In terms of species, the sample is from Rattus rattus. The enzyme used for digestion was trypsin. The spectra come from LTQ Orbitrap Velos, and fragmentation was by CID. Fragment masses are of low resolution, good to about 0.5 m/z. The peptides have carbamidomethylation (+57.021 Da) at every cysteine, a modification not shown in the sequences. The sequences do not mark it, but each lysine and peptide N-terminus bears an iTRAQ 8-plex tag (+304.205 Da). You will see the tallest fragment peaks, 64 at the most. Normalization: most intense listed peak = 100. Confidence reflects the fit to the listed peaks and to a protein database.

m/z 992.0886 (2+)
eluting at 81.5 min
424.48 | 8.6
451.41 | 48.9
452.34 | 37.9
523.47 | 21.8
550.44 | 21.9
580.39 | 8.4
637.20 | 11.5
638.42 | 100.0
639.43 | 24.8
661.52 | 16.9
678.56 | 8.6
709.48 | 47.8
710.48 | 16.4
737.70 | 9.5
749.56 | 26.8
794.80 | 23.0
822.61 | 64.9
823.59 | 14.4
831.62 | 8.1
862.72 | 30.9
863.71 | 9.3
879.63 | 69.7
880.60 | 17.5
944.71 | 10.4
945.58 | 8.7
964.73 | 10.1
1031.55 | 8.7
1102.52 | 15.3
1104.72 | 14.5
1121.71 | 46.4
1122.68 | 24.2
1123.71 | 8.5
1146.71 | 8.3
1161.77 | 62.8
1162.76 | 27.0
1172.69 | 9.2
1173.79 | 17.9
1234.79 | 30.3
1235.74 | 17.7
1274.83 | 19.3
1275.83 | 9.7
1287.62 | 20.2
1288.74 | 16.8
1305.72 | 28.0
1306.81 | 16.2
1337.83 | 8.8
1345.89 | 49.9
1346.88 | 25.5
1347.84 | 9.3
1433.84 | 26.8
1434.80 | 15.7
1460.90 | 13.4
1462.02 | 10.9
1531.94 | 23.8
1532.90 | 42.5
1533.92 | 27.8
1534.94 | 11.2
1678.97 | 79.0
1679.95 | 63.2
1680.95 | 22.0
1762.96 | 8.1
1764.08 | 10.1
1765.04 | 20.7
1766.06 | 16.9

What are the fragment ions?
451.41 y1 +K, 550.44 y2 +V, 678.56 y3 +Q, 749.56 y4 +A, 862.72 y5 +L, 1104.72 y7 +LE, 1161.77 y8 +G, 1274.83 y9 +L, 1345.89 y10 +A, 1460.90 y11 +D, 1531.94 y12 +A, 523.47 b2 +FA, 638.42 b3 +D, 709.48 b4 +A, 822.61 b5 +L, 879.63 b6 +G, 1121.71 b8 +LE, 1234.79 b9 +L, 1305.72 b10 +A, 1433.84 b11 +Q, 1532.90 b12 +V, 661.52 y3-NH3, 424.48 a1, 639.43 b3 iso1, 710.48 b4 iso1, 823.59 b5 iso1, 863.71 y5 iso1, 880.60 b6 iso1, 1122.68 b8 iso1, 1162.76 y8 iso1, 1235.74 b9 iso1, 1275.83 y9 iso1, 1306.81 b10 iso1, 1346.88 y10 iso1, 1434.80 b11 iso1, 1462.02 y11 iso1, 1533.92 b12 iso1

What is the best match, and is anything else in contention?
FADALGLELAQVK (0.99)

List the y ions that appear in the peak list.
y1, y2, y3, y4, y5, y7, y8, y9, y10, y11 and y12.

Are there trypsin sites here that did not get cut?
No site was missed.